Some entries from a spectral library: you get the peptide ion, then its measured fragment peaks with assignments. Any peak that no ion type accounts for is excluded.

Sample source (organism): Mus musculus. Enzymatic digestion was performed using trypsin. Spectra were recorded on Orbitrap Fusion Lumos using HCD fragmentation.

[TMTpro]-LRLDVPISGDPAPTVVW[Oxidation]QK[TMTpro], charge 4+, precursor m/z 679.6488
m_z:159.092 | h:6 | label:Imm-W,
m_z:171.113 | h:3 | label:int PT-CO,
m_z:181.097 | h:9 | label:int PT-H2O,
m_z:199.108 | h:4 | label:int PT,
m_z:280.166 | h:4 | label:int PIS-H2O,
m_z:281.680 | h:2 | label:y2-NH3++,
m_z:298.176 | h:3 | label:int PIS,
m_z:302.150 | h:2 | label:int VW[Oxidation],
m_z:305.215 | h:12 | label:intact tag,
m_z:391.230 | h:5 | label:y3++,
m_z:401.759 | h:3 | label:b4++,
m_z:451.321 | h:100 | label:y1,
m_z:556.362 | h:4 | label:b7++,
m_z:561.370 | h:2 | label:y2-H2O,
m_z:562.352 | h:7 | label:y2-NH3,
m_z:579.380 | h:17 | label:y2,
m_z:599.881 | h:2 | label:b8++,
m_z:676.899 | h:2 | label:b10-H2O++,
m_z:685.903 | h:48 | label:b10++,
m_z:734.431 | h:9 | label:b11++,
m_z:760.943 | h:2 | label:b12-H2O++,
m_z:763.439 | h:2 | label:y3-H2O,
m_z:769.949 | h:44 | label:b12++,
m_z:781.455 | h:14 | label:y3,
m_z:802.513 | h:3 | label:b4,
m_z:859.993 | h:13 | label:b14-H2O++,
m_z:868.998 | h:8 | label:b14++,
m_z:880.524 | h:6 | label:y4,
m_z:901.579 | h:3 | label:b5,
m_z:909.525 | h:3 | label:b15-H2O++,
m_z:918.535 | h:3 | label:b15++,
m_z:968.067 | h:2 | label:b16++,
m_z:1370.799 | h:7 | label:b10,
m_z:1538.887 | h:3 | label:b12
Confidence: 90%

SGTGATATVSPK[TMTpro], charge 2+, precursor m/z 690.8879
m_z:159.076 | h:3 | label:int GT,
m_z:173.092 | h:3 | label:int AT,
m_z:185.092 | h:4 | label:int SP,
m_z:212.102 | h:4 | label:int TGA-H2O,
m_z:228.097 | h:3 | label:b3-H2O,
m_z:230.113 | h:5 | label:int TGA,
m_z:246.108 | h:3 | label:b3,
m_z:285.120 | h:6 | label:b4-H2O,
m_z:287.135 | h:2 | label:int GTGA,
m_z:305.215 | h:8 | label:intact tag,
m_z:356.157 | h:12 | label:b5-H2O,
m_z:374.168 | h:7 | label:b5,
m_z:451.320 | h:34 | label:y1,
m_z:457.204 | h:11 | label:b6-H2O,
m_z:475.213 | h:2 | label:b6,
m_z:504.311 | h:6 | label:y7++,
m_z:528.242 | h:10 | label:b7-H2O,
m_z:546.254 | h:3 | label:b7,
m_z:548.374 | h:100 | label:y2,
m_z:617.393 | h:7 | label:y3-H2O,
m_z:629.288 | h:7 | label:b8-H2O,
m_z:635.406 | h:66 | label:y3,
m_z:734.476 | h:15 | label:y4,
m_z:835.523 | h:21 | label:y5,
m_z:906.559 | h:11 | label:y6,
m_z:1007.610 | h:6 | label:y7
Confidence: 99%

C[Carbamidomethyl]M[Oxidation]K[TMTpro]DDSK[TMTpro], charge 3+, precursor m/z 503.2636
m_z:244.075 | h:25 | label:b2-CH4SO,
m_z:305.215 | h:78 | label:intact tag,
m_z:308.073 | h:24 | label:b2,
m_z:370.692 | h:10 | label:b3++,
m_z:428.205 | h:8 | label:b4++,
m_z:451.320 | h:68 | label:y1,
m_z:520.342 | h:6 | label:y2-H2O,
m_z:538.353 | h:100 | label:y2,
m_z:591.853 | h:11 | label:y5-H2O++,
m_z:600.858 | h:53 | label:y5++,
m_z:635.368 | h:6 | label:y3-H2O,
m_z:653.380 | h:46 | label:y3,
m_z:750.397 | h:9 | label:y4-H2O,
m_z:768.406 | h:47 | label:y4
Confidence: 99%

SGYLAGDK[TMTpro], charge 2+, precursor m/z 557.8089
m_z:136.076 | h:100 | label:Imm-Y,
m_z:145.061 | h:2 | label:b2,
m_z:157.134 | h:5 | label:int LA-CO,
m_z:185.129 | h:5 | label:int LA,
m_z:193.097 | h:3 | label:int GY-CO,
m_z:221.093 | h:2 | label:int GY,
m_z:249.160 | h:8 | label:int YL-CO,
m_z:277.155 | h:3 | label:int YL,
m_z:280.129 | h:2 | label:a3,
m_z:290.114 | h:3 | label:b3-H2O,
m_z:305.215 | h:5 | label:intact tag,
m_z:308.124 | h:53 | label:b3,
m_z:334.175 | h:2 | label:int GYL,
m_z:393.214 | h:4 | label:a4,
m_z:403.198 | h:2 | label:b4-H2O,
m_z:421.209 | h:6 | label:b4,
m_z:451.320 | h:33 | label:y1,
m_z:464.251 | h:4 | label:a5,
m_z:474.236 | h:1 | label:b5-H2O,
m_z:492.247 | h:2 | label:b5,
m_z:531.256 | h:1 | label:b6-H2O,
m_z:566.348 | h:15 | label:y2,
m_z:605.358 | h:2 | label:y3-H2O,
m_z:623.369 | h:75 | label:y3,
m_z:676.395 | h:2 | label:y4-H2O,
m_z:694.406 | h:65 | label:y4,
m_z:807.491 | h:11 | label:y5
Confidence: 99%